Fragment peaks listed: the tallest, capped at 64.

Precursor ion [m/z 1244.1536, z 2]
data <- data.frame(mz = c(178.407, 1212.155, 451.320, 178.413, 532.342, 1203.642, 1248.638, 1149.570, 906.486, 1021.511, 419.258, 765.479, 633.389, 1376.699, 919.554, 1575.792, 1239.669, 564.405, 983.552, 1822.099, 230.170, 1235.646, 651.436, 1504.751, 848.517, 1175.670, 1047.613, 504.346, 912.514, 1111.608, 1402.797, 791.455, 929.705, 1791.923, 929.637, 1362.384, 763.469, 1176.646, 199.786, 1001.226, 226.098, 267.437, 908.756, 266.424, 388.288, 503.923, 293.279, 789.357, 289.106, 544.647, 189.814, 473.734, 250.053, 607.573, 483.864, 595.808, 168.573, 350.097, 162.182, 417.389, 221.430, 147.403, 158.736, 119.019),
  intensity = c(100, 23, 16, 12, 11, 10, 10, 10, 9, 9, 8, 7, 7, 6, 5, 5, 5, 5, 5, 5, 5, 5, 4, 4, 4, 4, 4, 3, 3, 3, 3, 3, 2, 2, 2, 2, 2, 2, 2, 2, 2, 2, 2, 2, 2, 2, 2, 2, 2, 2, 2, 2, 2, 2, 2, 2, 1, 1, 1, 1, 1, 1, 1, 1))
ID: [TMTpro]-NITGTDDQVQQAM[Oxidation]NSLK[TMTpro] [very strong]
Error: -0.2 ppm; Bonds covered: 15 of 16; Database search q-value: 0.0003; From protein: Pseudouridylate synthase 7 homolog (PUS7, Q96PZ0); Location: 351-367; Taxon: Homo sapiens; Observed mass: 2486.293 Da
Labelled peaks: [(451.320, "y1"), (564.405, "y2"), (651.436, "y3"), (765.479, "y4"), (912.514, "y5"), (983.552, "y6"), (1111.608, "y7"), (1239.669, "y8"), (419.258, "b1"), (532.342, "b2"), (633.389, "b3"), (791.455, "b5"), (906.486, "b6"), (1021.511, "b7"), (1149.570, "b8"), (1248.638, "b9"), (1376.699, "b10"), (1504.751, "b11"), (1575.792, "b12"), (848.517, "y5-CH4SO"), (919.554, "y6-CH4SO"), (1047.613, "y7-CH4SO"), (1175.670, "y8-CH4SO"), (1402.797, "y10-CH4SO"), (504.346, "a2"), (763.469, "a5"), (1212.155, "p-CH4SO(2+)"), (1235.646, "p-NH3(2+)")]

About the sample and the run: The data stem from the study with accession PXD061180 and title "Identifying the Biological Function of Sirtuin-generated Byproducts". Material from Homo sapiens was analysed. Protease for the digest: trypsin. MS2 spectra: HCD, acquired on Orbitrap Fusion Lumos.